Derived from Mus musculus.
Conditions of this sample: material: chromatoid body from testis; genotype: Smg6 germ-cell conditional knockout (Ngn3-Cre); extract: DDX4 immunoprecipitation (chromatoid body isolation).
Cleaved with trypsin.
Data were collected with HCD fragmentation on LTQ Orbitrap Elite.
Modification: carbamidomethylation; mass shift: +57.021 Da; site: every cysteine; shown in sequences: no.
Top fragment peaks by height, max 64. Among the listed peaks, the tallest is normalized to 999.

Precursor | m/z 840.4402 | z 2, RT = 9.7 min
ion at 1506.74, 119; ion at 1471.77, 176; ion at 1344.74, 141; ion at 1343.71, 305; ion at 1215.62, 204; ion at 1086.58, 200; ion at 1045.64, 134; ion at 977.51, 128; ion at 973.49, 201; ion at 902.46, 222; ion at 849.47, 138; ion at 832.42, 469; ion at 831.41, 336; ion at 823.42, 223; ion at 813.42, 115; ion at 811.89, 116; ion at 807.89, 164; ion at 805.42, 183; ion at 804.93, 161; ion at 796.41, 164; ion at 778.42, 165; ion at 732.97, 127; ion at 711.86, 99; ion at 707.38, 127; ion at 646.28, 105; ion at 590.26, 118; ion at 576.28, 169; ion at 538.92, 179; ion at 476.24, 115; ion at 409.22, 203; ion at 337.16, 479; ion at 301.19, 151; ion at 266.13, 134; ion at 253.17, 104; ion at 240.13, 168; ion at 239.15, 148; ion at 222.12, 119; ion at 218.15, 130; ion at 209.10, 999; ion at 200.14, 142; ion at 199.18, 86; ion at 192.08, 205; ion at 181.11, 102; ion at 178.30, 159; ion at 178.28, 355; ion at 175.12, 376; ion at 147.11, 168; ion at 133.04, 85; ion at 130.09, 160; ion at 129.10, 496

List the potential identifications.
{"AHQKELAAQLNEEAK": "high, 99%"}

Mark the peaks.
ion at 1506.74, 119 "none"; ion at 1471.77, 176 "y13"; ion at 1344.74, 141 "none"; ion at 1343.71, 305 "y12"; ion at 1215.62, 204 "y11"; ion at 1086.58, 200 "y10"; ion at 1045.64, 134 "none"; ion at 977.51, 128 "b9"; ion at 973.49, 201 "y9"; ion at 902.46, 222 "y8"; ion at 849.47, 138 "b8"; ion at 832.42, 469 "b8-NH3"; ion at 831.41, 336 "y7"; ion at 823.42, 223 "none"; ion at 813.42, 115 "y7-H2O"; ion at 811.89, 116 "none"; ion at 807.89, 164 "none"; ion at 805.42, 183 "y14²⁺ M+1"; ion at 804.93, 161 "y14²⁺"; ion at 796.41, 164 "y14-NH3²⁺"; ion at 778.42, 165 "b7"; ion at 732.97, 127 "none"; ion at 711.86, 99 "none"; ion at 707.38, 127 "b6"; ion at 646.28, 105 "none"; ion at 590.26, 118 "none"; ion at 576.28, 169 "b5-H2O"; ion at 538.92, 179 "none"; ion at 476.24, 115 "y4"; ion at 409.22, 203 "none"; ion at 337.16, 479 "b3"; ion at 301.19, 151 "none"; ion at 266.13, 134 "internal-HQ"; ion at 253.17, 104 "none"; ion at 240.13, 168 "none"; ion at 239.15, 148 "none"; ion at 222.12, 119 "none"; ion at 218.15, 130 "y2"; ion at 209.10, 999 "b2"; ion at 200.14, 142 "y2-H2O"; ion at 199.18, 86 "none"; ion at 192.08, 205 "none"; ion at 181.11, 102 "a2"; ion at 178.30, 159 "none"; ion at 178.28, 355 "none"; ion at 175.12, 376 "none"; ion at 147.11, 168 "y1"; ion at 133.04, 85 "none"; ion at 130.09, 160 "y1-NH3"; ion at 129.10, 496 "y1-H2O"

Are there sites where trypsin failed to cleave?
Yes, 1: after K4.

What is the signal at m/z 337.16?
m/z 337.16: b3, the first 3 residues (AHQ), charge 1+.

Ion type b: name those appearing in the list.
b2, b3, b6, b7, b8 and b9.

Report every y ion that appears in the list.
y1, y2, y4, y7, y8, y9, y10, y11, y12, y13 and y14.